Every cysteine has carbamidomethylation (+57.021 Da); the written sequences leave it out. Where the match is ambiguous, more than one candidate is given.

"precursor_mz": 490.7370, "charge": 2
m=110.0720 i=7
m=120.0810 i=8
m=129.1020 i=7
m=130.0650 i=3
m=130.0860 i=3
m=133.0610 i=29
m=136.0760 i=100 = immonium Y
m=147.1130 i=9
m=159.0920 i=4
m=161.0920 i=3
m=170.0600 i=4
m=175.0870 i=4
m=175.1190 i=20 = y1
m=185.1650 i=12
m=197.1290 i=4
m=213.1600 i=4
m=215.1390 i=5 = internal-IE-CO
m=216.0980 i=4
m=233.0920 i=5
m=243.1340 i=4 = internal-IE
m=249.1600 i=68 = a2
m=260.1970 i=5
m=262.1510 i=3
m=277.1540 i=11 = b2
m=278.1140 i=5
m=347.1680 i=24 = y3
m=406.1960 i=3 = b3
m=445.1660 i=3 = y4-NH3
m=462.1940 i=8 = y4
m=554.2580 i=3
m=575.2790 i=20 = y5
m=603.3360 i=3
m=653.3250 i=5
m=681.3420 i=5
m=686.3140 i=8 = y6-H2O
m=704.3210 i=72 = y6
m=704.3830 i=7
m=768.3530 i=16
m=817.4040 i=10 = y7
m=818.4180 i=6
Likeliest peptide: YIELDGDR (99%)
Mods: none; Molecular formula: C42H65N11O16; Monoisotopic mass: 979.4611 Da; Share of listed intensity explained: 68%; Cleavages seen: 6 of 7; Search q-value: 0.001; Protein's organism: Homo sapiens; Residues the ladder does not order: G6-D7

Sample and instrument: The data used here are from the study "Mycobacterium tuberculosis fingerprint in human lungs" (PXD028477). Organisms in this study: Homo sapiens and Mycobacterium tuberculosis H37Rv. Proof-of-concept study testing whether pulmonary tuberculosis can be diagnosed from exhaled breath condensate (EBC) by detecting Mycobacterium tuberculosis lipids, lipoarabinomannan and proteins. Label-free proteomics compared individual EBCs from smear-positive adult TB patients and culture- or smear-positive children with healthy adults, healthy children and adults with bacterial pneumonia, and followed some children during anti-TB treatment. Conditions of this sample: material: exhaled breath condensate; extract: total protein, trypsin digest. Digested with trypsin. Note that the instrument was Q Exactive HF-X.